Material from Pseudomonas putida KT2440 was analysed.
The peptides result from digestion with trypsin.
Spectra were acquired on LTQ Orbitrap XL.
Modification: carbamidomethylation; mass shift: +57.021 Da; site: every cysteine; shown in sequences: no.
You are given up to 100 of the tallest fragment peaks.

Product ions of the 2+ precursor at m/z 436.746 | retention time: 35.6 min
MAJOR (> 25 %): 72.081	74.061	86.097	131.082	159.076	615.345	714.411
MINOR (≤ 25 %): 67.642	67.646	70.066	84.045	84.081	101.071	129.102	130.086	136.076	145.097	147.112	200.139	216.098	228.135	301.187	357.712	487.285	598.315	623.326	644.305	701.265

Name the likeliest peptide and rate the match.
SAVQSVGPK - 0.99

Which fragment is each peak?
imm. P 70.066
imm. V 72.081
imm. Q-NH3 84.045
imm. K-NH3 84.081
imm. Q 101.071
y1-H2O 129.102
y1-NH3 130.086
a2 131.082
y1 147.112
b2 159.076
internal VQ-CO 200.139
internal QS 216.098
internal VQ 228.135
y3 301.187
y7^2+ 357.712
y5 487.285
y6-NH3 598.315
y6 615.345
y7 714.411

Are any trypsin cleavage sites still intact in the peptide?
It has none.

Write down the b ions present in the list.
b2.

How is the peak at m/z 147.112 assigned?
m/z 147.112 corresponds to y1, i.e. the last residue (K), charge 1+.

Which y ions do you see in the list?
y1, y3, y5, y6 and y7.